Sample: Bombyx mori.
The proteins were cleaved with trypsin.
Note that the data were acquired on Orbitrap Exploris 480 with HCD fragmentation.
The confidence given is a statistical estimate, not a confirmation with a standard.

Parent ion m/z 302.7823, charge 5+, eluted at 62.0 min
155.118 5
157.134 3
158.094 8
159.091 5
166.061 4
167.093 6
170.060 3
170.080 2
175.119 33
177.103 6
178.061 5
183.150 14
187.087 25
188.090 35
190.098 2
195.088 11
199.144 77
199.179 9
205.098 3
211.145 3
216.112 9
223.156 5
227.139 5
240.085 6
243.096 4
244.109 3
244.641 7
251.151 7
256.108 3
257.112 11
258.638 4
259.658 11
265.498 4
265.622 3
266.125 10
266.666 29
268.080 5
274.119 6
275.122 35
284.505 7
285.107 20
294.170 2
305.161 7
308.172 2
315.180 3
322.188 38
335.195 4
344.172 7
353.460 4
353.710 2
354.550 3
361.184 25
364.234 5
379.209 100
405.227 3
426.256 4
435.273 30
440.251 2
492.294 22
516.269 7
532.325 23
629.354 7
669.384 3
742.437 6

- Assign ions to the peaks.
  y1-NH3 at 158.094, y1 at 175.119, int. GHA at 266.125, y4++ at 266.666, y2-NH3 at 305.161, b6++ at 308.172, y2 at 322.188, y5++ at 335.195, int. LHL at 364.234, int. GHAL at 379.209, y3 at 435.273, y4 at 532.325, y5 at 669.384

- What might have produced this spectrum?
  VGHALHLLHPIFR 99%

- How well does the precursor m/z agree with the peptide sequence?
  The calculated value is m/z 302.7818, and the resulting error is +1.5 ppm.

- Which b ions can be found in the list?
  b6.

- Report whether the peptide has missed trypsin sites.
  Missed sites: 0.

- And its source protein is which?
  Phytanoyl-CoA dioxygenase domain-containing protein 1 (A0A8R2GD98), residues 139 to 151; number of other genes with the same peptide: 1.